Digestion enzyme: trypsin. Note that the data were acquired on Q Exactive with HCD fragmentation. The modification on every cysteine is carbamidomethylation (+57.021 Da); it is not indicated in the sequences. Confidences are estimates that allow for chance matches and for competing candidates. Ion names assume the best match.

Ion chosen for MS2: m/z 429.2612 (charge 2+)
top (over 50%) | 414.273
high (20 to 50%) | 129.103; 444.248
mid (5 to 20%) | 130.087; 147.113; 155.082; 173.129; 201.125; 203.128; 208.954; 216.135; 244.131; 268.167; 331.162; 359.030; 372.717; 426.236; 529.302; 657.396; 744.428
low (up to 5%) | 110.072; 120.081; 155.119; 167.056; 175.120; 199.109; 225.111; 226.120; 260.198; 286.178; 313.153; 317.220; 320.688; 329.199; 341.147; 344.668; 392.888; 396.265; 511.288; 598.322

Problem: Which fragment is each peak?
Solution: 147.11 is y1; 260.20 is y2; 317.22 is y3; 414.27 is y4; 529.30 is y5; 657.40 is y6; 329.20 is y6++; 744.43 is y7; 372.72 is y7++; 201.13 is b2; 444.25 is b4; 598.32 is b6; 129.10 is y1-H2O; 130.09 is y1-NH3; 396.27 is y4-H2O; 511.29 is y5-H2O; 320.69 is y6-NH3++; 426.24 is b4-H2O; 173.13 is a2; 155.08 is int. PG; 216.14 is int. SK; 244.13 is int. KD; 268.17 is int. PGL; 313.15 is int. SKD-H2O; 331.16 is int. SKD

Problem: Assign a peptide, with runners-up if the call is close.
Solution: LSKDPGLK 0.90